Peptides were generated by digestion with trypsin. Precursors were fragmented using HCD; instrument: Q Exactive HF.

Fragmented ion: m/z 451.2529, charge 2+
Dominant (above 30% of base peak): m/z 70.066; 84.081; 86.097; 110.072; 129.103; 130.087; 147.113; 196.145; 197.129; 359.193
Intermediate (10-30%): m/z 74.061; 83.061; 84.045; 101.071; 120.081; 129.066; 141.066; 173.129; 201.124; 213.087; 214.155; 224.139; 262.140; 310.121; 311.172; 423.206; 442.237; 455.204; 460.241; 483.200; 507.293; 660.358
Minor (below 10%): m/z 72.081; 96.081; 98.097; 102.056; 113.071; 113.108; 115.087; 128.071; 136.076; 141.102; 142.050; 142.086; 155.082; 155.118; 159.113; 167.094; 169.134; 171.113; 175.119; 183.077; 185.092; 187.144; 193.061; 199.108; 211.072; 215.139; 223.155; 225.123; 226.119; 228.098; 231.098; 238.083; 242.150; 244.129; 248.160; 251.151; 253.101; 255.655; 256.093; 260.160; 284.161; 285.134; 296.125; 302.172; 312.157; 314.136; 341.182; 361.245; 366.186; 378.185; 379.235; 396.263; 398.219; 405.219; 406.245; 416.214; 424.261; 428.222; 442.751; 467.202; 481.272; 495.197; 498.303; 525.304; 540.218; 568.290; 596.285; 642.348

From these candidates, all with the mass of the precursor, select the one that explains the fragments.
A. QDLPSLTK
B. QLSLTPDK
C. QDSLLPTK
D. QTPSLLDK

B

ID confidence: very high, 99%
Explained peaks: 70.066 -> imm P | 74.061 -> imm T | 84.045 -> imm Q-NH3 | 84.081 -> imm K-NH3 | 86.097 -> imm L/I | 101.071 -> a1 | 129.103 -> y1-H2O | 130.087 -> y1-NH3 | 147.113 -> y1 | 214.155 -> a2 | 224.139 -> b2-H2O | 225.123 -> b2-NH3 | 242.150 -> b2 | 244.129 -> y2-H2O | 262.140 -> y2 | 284.161 -> internal-SLT-H2O | 296.125 -> internal-TPD-H2O | 302.172 -> internal-SLT | 311.172 -> b3-H2O | 312.157 -> b3-NH3 | 314.136 -> internal-TPD | 341.182 -> y3-H2O | 359.193 -> y3 | 460.241 -> y4 | 525.304 -> b5-H2O | 642.348 -> y6-H2O | 660.358 -> y6